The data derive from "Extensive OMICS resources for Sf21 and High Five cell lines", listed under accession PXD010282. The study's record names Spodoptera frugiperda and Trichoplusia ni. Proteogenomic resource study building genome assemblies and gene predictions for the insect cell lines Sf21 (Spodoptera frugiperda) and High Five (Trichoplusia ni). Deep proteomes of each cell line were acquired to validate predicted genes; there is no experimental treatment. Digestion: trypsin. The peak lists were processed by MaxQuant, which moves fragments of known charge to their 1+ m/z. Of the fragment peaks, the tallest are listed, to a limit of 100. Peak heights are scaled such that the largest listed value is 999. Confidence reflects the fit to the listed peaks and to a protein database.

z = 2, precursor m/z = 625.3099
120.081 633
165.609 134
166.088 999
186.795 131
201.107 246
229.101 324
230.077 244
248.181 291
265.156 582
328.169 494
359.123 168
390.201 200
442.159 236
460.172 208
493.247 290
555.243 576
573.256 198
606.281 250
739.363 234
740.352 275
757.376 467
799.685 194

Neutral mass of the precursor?
First m/z − 1.00728, then × 2: 1248.605 Da.

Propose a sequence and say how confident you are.
DNETLLAPMVF
P(correct): 99%
Alternative assignments: none found

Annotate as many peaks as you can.
imm. F	120.081
y1+	166.088
PM-CO internal	201.107
PM internal	229.101
b2+	230.077
y2+	265.156
PMV internal	328.169
b3+	359.123
b4-H2O+	442.159
b4+	460.172
y4+	493.247
b5-H2O+	555.243
b5+	573.256
b7-H2O+	739.363
b7-NH3+	740.352
b7+	757.376